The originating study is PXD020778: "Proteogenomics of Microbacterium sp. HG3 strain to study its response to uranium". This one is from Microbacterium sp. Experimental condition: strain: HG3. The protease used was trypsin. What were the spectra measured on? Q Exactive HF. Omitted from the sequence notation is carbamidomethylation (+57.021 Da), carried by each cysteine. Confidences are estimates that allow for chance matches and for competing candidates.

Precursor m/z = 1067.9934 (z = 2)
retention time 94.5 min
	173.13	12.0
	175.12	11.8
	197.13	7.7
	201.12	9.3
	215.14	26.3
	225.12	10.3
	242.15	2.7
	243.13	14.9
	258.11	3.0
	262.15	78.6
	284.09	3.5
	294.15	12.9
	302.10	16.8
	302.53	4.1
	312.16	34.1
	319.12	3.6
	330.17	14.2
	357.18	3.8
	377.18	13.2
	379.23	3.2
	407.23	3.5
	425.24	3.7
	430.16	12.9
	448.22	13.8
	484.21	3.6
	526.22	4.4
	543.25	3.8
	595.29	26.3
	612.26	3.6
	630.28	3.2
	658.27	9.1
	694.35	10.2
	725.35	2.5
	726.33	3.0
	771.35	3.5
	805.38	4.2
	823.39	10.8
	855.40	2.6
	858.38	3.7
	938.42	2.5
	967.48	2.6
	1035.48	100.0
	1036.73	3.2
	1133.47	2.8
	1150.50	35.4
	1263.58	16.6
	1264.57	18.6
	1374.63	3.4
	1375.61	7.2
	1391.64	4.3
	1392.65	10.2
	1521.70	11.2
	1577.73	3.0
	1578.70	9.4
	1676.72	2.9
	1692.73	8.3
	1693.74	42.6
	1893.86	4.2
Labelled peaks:
  175.12 y1
  262.15 y2
  377.18 y3
  448.22 y4
  595.29 y5
  694.35 y6
  823.39 y7
  938.42 y8
  1035.48 y9
  1150.50 y10
  1263.58 y11
  1392.65 y12
  1578.70 y14
  1692.73 y15
  243.13 b2
  330.17 b3
  805.38 y7-18
  1133.47 y10-17
  1374.63 y12-18
  1375.61 y12-17
  225.12 b2-18
  312.16 b3-18
  425.24 b4-18
  725.35 b7-18
  726.33 b7-17
  967.48 b9-18
  215.14 a2
  173.13 IS-28 internal
  201.12 IS internal
  430.16 NGEQ(deam) internal
  1264.57 y11 13C
Best match: EISLNGEQ(deam)LDPDEVFADSR
Match probability: 0.85
Alternatives: EISLN(deam)GEQLDPDEVFADSR (0.05)
Modifications: deamidation on Q8
Monoisotopic mass: 2133.9702 Da
Matched intensity: 75%
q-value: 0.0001
Neutral mass: 2133.972 Da
Residues the ladder does not order: E1-I2, G6-E7